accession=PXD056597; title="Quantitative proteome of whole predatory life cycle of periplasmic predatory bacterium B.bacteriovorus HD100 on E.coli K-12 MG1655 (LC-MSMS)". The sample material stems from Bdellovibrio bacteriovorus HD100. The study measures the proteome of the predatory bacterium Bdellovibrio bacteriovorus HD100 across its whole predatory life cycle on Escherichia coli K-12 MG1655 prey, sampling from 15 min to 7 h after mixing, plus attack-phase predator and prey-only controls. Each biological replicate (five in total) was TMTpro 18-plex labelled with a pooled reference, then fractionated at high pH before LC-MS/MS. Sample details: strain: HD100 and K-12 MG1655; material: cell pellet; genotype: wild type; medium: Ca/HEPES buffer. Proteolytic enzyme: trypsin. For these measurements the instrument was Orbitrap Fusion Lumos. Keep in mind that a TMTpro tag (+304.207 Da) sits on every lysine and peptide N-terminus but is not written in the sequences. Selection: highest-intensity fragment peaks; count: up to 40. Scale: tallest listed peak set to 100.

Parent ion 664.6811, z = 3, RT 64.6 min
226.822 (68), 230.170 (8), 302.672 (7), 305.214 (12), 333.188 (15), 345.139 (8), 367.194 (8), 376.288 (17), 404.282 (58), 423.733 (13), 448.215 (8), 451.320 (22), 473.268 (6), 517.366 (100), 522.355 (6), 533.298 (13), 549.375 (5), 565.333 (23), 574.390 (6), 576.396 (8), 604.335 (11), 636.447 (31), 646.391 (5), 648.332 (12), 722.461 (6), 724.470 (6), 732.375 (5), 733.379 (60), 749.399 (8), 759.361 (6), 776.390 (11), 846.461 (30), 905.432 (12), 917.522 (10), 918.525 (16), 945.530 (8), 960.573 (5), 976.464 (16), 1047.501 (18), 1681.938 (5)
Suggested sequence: NNAELVAAEQSLDSAR - 99%
Modified residues: only the fixed ones; Elemental formula: C76[13C]7H139N23[15N]2O31; Mass error: -1.5 ppm; Share of listed intensity explained: 35%; Backbone bonds with an ion: 11 of 15; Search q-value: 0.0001; Neutral mass: 1991.021 Da; Order not fixed by the main ion series: N1-N2, S11-L12, S14-R16
Identified fragments:
  733.38 b4
  846.46 b5
  1047.50 y10
  976.46 y9
  333.19 y3
  533.30 b2
  305.21 tag ion
  905.43 y8
  648.33 y6
  776.39 y7
  604.34 b3
  945.53 b6
  448.22 y4
  345.14 int(EQS)
  759.36 y7-NH3